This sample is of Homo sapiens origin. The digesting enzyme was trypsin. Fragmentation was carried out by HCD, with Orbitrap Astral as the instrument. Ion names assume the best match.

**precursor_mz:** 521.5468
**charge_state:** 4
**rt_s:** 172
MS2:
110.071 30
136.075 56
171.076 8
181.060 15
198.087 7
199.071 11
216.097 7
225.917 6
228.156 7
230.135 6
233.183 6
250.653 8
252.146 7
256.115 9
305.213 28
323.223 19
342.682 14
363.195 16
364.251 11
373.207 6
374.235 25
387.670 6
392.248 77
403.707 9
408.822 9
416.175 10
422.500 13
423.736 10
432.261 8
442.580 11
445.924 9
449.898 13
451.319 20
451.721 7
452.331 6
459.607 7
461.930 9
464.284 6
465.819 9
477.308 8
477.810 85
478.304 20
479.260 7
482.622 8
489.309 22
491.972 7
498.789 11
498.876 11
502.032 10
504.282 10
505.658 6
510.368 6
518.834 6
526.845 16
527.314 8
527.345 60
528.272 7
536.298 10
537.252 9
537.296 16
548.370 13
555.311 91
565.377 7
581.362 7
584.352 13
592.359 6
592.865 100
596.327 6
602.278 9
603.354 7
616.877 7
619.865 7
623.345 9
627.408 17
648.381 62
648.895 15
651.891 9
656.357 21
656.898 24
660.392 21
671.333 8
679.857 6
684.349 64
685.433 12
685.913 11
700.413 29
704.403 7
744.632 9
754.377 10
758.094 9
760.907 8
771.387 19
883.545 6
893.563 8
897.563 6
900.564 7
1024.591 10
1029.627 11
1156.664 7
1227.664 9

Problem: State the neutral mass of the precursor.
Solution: M = (m/z − 1.00728) × 4 = 2082.158 Da.

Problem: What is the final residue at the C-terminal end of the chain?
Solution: Lysine [K].

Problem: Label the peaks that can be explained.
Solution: [(110.071, "Imm-H"), (136.075, "Imm-Y"), (198.087, "SQ-H2O internal"), (216.097, "SQ internal"), (305.213, "intact tag"), (364.251, "a1"), (392.248, "b1"), (423.736, "y11^4"), (451.319, "y1"), (477.810, "y5^2"), (518.834, "y6-NH3^2"), (527.314, "a2"), (527.345, "y6^2"), (537.296, "b2-H2O"), (555.311, "b2"), (584.352, "y7-NH3^2"), (592.865, "y7^2"), (648.381, "y8-NH3^2"), (656.357, "a3"), (656.898, "y8^2"), (684.349, "b3"), (685.433, "y3"), (700.413, "y9^2"), (771.387, "b4")]

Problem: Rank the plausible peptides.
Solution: [+304.2071]-SYESQMVIRPHK[+304.2071]
Probability: 0.99